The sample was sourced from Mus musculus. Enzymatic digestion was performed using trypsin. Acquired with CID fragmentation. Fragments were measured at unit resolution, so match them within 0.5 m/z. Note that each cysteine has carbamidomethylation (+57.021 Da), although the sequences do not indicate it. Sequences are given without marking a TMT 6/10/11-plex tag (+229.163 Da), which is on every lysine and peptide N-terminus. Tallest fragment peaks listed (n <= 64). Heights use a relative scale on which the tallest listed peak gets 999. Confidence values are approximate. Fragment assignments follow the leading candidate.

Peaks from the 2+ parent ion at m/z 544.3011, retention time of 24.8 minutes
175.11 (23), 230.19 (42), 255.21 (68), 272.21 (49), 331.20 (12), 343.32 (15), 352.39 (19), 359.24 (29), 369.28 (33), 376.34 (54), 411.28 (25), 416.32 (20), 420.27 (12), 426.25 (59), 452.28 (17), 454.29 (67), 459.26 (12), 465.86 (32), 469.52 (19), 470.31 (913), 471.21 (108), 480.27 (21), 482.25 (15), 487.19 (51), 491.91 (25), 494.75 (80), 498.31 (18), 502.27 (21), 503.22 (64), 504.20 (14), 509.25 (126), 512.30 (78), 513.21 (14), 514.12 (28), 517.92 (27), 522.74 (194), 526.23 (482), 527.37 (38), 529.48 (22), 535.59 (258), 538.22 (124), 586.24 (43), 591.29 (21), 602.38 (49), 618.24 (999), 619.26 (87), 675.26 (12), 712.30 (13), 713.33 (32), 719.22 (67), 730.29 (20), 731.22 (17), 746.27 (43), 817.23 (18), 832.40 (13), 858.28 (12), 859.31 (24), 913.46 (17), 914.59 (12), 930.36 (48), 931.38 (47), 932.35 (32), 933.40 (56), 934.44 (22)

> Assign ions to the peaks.
175.11 -> y1 +R, 272.21 -> y2 +P, 369.28 -> y3 +P, 470.31 -> y4 +T, 503.22 -> b3 +SSV, 618.24 -> b4 +D, 719.22 -> b5 +T, 471.21 -> y4+i, 504.20 -> b3+i, 619.26 -> b4+i

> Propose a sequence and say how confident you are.
SSVDTPPR (confidence 95%)

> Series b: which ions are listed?
b3, b4 and b5.

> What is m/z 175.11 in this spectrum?
The peak at m/z 175.11 comes from y1, that is, the last residue (R), charge 1+.